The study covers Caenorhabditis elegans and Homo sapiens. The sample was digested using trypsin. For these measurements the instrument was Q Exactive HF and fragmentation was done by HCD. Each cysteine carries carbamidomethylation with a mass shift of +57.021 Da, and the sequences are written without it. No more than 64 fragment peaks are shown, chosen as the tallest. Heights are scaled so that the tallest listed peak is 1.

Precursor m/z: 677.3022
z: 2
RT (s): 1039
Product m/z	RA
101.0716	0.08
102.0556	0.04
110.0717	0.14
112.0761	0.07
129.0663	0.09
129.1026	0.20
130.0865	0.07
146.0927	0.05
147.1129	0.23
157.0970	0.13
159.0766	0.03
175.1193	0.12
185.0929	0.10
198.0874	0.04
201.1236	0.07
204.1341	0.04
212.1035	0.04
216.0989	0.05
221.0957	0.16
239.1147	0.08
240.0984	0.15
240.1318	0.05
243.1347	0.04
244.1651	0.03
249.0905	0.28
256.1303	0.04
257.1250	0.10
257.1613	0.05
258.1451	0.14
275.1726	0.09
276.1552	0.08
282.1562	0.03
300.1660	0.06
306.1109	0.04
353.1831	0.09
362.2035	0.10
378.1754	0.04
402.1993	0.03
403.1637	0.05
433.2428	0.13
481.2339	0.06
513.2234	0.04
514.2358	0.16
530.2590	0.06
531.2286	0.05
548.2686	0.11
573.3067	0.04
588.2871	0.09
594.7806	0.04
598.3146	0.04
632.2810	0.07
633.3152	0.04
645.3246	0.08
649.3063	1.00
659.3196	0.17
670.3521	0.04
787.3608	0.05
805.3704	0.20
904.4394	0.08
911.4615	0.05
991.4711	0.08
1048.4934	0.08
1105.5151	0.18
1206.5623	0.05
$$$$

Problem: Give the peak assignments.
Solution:
b2: 249.0905
y1: 147.1129
y1-H2O: 129.1026
y7: 805.3704
y11: 1105.5151
a2: 221.0957
y2-NH3: 258.1451
y4: 433.2428
y5: 548.2686
y3: 362.2035
b2-CH4SO: 185.0929
y2: 275.1726
y10: 1048.4934
immonium Q: 101.0716
y8: 904.4394
y9: 991.4711
y1-NH3: 130.0865
y5-H2O: 530.2590
y12: 1206.5623
b6-H2O: 531.2286
y2-H2O: 257.1613
int. TGG: 216.0989
y7-H2O: 787.3608
immonium E: 102.0556
int. TGG-H2O: 198.0874
b3: 306.1109
y12-H2O(2+): 594.7806

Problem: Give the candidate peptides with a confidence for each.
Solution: {"M(ox)TGGSVEQDASQK": 0.99}